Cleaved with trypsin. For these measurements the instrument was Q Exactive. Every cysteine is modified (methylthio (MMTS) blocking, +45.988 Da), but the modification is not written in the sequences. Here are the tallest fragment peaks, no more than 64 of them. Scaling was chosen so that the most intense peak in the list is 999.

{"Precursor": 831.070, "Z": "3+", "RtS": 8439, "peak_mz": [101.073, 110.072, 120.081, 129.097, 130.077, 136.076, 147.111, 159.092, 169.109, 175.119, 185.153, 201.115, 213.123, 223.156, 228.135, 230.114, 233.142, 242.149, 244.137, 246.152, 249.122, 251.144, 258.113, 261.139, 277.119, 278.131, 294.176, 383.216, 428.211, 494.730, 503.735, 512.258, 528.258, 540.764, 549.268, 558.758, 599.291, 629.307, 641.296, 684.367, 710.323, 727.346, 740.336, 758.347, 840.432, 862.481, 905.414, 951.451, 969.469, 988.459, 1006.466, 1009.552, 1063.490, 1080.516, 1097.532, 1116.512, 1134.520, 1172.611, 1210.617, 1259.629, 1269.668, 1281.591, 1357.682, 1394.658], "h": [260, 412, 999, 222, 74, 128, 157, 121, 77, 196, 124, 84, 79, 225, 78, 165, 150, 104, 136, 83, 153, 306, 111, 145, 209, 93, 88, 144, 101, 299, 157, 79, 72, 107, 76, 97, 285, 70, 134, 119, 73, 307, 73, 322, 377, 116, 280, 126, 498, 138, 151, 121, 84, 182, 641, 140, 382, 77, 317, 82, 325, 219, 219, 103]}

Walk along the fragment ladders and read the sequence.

Neutral precursor mass: 2490.188 Da, from m/z 831.070 at charge 3+.

With water plus a proton (19.018) as the starting point, the y ladder from the C-terminus reads:
y1 175.119: +156.101 = R
y2 246.152: +71.033 = A
y3 383.216: +137.064 = H
y4 512.258: +129.042 = E
y5 599.291: +87.033 = S
y6 727.346: +128.055 = Q
y7 840.432: +113.086 = L/I
y8 969.469: +129.037 = E
y9 1097.532: +128.063 = Q
y10 1210.617: +113.085 = L/I
y11 1357.682: +147.065 = F
Subtract the last y ion from the whole peptide (MH+): 1133.51 = residues left unassigned

b ions: N-terminus first, starting mass one proton (1.007):
b(n) 528.258: +527.251 = residues left unassigned
b(n) 629.307: +101.049 = T
b(n) 758.347: +129.040 = E
b(n) 905.414: +147.067 = F
b(n) 1006.466: +101.052 = T
b(n) 1134.520: +128.054 = Q
b(n) 1281.591: +147.071 = F
b(n) 1394.658: +113.067 = L/I

So far the sequence reads (527.251 Da)TEFTQFLQELQSEHAR, with masses in place of the unread parts. Leu and Ile weigh the same, so both are written L.

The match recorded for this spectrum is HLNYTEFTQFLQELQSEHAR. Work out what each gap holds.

527.251 = HLNY (calculated 527.249)
The whole peptide comes to 2490.193 Da, against 2490.188 measured.

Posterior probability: 99%
Fragment assignments: 175.119 y1; 246.152 y2; 383.216 y3; 512.258 y4; 599.291 y5; 727.346 y6; 840.432 y7; 969.469 y8; 1097.532 y9; 549.268 y9++; 1210.617 y10; 1357.682 y11; 528.258 b4; 629.307 b5; 758.347 b6; 905.414 b7; 1006.466 b8; 503.735 b8++; 1134.520 b9; 1281.591 b10; 641.296 b10++; 1394.658 b11; 710.323 y6-NH3; 951.451 y8-H2O; 1080.516 y9-NH3; 540.764 y9-NH3++; 233.142 b2-H2O; 740.336 b6-H2O; 988.459 b8-H2O; 494.730 b8-H2O++; 1116.512 b9-H2O; 558.758 b9-H2O++; 223.156 a2; 228.135 internal LN; 230.114 internal TQ; 242.149 internal LQ; 249.122 internal FT; 277.119 internal EF; 110.072 imm H; 120.081 imm F; 136.076 imm Y